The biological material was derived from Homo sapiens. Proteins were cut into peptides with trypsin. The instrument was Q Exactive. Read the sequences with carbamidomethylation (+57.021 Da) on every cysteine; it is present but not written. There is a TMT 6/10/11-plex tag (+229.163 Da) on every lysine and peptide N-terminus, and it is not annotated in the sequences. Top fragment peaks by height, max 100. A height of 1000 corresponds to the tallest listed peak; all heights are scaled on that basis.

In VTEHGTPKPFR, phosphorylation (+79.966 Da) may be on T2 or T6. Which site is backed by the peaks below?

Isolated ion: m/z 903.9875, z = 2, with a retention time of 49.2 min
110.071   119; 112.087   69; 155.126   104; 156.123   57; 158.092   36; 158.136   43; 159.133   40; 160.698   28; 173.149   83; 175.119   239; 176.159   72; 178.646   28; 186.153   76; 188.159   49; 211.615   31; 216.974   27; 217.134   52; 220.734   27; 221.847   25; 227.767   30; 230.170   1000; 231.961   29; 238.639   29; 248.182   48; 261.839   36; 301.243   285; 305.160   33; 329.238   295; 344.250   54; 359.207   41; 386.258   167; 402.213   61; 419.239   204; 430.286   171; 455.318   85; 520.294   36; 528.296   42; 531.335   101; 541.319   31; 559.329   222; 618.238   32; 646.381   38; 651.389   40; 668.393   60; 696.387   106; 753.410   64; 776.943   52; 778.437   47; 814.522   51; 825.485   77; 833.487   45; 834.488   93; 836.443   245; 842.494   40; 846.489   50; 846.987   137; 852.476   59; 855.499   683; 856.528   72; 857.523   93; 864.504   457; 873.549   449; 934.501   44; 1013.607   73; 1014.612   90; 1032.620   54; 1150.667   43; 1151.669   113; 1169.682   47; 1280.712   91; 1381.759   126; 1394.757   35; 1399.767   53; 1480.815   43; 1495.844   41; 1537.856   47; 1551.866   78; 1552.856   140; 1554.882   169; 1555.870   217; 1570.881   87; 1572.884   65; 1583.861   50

Compatible with b2 at 430.286, b3 at 559.329 and b4 at 696.387: T6. Not compatible: T2. The modification is located at T6, i.e. VTEHGT(ph)PKPFR.

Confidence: very strong, 99%
Fragment ions: 230.17 (tag ion), 873.55 (y5), 329.24 (b1), 301.24 (a1), 836.44 (b6-H3PO4), 175.12 (y1), 559.33 (b3), 419.24 (y3), 430.29 (b2), 110.07 (immonium H), 696.39 (b4), 531.34 (a3), 1014.61 (y7-H3PO4 13C), 1013.61 (y7-H3PO4), 856.53 (y5-NH3), 112.09 (immonium R-NH3), 753.41 (b5), 402.21 (y3-NH3), 668.39 (a4), 1150.67 (y8-H3PO4), 158.09 (y1-NH3), 305.16 (y2-NH3), 541.32 (b3-H2O)